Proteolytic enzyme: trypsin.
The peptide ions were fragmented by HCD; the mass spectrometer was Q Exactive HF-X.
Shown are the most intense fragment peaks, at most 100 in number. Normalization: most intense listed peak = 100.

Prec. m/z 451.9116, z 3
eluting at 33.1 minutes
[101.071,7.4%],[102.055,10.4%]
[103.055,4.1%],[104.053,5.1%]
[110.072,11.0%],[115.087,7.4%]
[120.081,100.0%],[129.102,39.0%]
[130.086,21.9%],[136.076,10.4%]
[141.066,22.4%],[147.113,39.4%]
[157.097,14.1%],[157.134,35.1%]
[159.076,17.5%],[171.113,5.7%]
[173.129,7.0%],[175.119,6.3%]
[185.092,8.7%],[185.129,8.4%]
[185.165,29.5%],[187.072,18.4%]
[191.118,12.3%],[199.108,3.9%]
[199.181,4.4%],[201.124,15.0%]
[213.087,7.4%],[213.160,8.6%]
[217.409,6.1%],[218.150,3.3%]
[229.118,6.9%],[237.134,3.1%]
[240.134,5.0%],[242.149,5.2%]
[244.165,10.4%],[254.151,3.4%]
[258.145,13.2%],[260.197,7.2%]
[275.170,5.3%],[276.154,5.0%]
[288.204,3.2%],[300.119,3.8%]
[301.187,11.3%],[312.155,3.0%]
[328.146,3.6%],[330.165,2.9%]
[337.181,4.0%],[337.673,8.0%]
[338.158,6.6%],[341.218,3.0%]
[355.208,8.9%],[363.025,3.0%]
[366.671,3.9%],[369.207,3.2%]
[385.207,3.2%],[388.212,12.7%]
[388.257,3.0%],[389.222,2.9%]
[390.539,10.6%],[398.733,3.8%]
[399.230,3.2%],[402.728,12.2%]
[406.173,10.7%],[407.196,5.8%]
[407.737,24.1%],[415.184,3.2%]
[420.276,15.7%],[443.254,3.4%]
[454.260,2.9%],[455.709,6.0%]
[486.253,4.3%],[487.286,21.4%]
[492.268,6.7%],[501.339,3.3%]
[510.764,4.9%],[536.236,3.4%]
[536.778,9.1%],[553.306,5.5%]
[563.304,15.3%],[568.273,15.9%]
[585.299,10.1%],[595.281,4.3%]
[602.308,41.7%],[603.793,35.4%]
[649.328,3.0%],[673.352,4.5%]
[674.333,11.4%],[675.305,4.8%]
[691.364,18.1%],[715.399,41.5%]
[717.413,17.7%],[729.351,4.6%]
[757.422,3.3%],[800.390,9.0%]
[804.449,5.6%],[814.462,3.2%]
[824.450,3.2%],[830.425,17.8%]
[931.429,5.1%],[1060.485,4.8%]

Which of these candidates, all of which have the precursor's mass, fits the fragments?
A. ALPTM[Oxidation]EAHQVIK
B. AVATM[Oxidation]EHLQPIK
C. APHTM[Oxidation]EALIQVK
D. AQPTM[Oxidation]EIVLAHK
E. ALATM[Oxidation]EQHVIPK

Candidate A.

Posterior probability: 99%
Fragment matches:
101.071,immonium Q
102.055,immonium E
104.053,immonium M
110.072,immonium H
129.102,y_1-H2O+
130.086,y_1-NH3+
147.113,y_1+
157.134,a_2+
185.129,b_2+
244.165,y_4++
260.197,y_2+
390.539,y_10+++
486.253,y_8++
536.778,y_9++
553.306,y_10-CH4SO++
585.299,y_10++